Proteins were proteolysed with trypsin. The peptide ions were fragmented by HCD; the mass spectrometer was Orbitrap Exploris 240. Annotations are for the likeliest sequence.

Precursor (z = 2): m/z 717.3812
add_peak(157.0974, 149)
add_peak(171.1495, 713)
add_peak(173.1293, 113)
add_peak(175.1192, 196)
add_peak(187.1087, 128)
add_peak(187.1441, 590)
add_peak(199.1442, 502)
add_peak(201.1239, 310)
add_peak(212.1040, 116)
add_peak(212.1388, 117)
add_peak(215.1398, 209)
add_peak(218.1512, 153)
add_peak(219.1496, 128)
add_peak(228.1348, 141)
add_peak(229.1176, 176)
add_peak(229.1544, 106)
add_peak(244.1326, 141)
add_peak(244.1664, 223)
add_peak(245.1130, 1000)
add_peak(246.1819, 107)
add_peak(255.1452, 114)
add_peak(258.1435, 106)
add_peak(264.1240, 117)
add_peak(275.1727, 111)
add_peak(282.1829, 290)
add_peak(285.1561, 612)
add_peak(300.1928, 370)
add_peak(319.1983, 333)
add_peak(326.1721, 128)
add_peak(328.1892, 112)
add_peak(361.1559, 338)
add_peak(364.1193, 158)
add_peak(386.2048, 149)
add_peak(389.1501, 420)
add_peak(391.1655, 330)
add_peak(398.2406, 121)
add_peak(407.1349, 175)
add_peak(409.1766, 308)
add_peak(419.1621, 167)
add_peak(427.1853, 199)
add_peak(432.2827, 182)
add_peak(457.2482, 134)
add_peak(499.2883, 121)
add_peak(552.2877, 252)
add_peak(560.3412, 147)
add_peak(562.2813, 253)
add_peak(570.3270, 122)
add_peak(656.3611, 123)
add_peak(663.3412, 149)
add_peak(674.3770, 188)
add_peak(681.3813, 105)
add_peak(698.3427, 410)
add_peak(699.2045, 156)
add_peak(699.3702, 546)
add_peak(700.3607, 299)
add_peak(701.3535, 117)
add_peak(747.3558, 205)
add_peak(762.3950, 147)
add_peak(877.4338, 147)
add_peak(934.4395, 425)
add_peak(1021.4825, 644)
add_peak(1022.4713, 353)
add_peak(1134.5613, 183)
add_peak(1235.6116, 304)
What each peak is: 275.1727: y2 +QK | 562.2813: y5 +SAE | 663.3412: y6 +T | 762.3950: y7 +V | 877.4338: y8 +D | 934.4395: y9 +G | 1021.4825: y10 +S | 1134.5613: y11 +L | 1235.6116: y12 +T | 199.1442: b2 +VV | 300.1928: b3 +T | 258.1435: y2-NH3 | 386.2048: y3-H2O | 457.2482: y4-H2O | 282.1829: b3-H2O | 171.1495: a2
Suggested sequence: VVTLSGDVTSAEQK
Est. probability: 99%
Precursor error: +4.8 ppm; Cleavages seen: 9 of 13; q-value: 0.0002